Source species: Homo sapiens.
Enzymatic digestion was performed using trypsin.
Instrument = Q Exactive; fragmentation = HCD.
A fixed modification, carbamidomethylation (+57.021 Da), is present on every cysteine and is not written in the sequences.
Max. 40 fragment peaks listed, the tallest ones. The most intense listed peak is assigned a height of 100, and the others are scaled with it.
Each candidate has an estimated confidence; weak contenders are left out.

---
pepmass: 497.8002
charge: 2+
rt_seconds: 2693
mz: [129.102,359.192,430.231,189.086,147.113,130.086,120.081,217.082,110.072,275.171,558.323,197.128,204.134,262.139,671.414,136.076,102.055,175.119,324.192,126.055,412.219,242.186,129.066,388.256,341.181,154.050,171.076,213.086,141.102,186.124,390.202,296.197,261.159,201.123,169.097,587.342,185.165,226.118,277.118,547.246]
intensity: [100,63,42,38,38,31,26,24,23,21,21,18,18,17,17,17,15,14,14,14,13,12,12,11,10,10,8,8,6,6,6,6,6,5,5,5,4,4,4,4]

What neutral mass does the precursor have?
993.586 Da [(m/z − 1.00728) × 2].

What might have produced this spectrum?
(pyro)-QLVLKAPDK (near certain, 99%)

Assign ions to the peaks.
mz,ion
147.113,y1
262.139,y2
359.192,y3
430.231,y4
558.323,y5
671.414,y6
324.192,b3
129.102,y1-H2O
130.086,y1-NH3
341.181,y3-H2O
412.219,y4-H2O
197.128,a2
296.197,a3
141.102,int AP-CO
169.097,int AP
213.086,int PD
242.186,int LK

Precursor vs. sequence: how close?
Taking 497.8002 as the calculated m/z, the error equals 0.0 ppm.